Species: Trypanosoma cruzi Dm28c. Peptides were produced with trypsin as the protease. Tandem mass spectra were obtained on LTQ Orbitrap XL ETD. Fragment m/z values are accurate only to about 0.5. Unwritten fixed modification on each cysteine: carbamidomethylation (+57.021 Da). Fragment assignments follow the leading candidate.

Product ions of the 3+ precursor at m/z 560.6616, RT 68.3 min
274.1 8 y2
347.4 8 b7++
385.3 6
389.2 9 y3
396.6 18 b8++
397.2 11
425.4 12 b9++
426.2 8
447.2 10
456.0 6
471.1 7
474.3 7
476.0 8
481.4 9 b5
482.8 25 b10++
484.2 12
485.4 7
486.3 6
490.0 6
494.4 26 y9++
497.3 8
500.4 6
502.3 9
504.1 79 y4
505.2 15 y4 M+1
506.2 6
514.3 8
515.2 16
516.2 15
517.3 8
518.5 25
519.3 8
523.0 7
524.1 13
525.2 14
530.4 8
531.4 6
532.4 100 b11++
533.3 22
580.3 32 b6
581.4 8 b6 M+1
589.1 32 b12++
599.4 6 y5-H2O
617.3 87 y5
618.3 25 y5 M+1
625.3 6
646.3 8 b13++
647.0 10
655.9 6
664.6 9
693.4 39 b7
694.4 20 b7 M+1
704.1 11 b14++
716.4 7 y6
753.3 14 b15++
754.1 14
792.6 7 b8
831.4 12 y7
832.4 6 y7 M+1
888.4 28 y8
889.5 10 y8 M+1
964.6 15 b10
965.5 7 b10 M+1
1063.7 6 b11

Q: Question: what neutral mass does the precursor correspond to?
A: Subtract 1.00728 from the m/z and multiply the result by 3: 1678.963 Da.

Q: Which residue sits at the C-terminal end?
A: Arginine [R].

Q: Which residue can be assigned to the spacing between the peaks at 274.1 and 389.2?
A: Peak-to-peak difference 115.1; matches aspartate (D), residue mass 115.0.

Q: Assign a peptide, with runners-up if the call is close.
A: KAPIAVIVGDVLDDVR
Match confidence: confident
Runners-up: none

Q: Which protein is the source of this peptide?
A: Large ribosomal subunit protein eL18 (RPL18, Q4DZP2), residues 83 to 98; the same sequence is also encoded elsewhere (other genes: 2).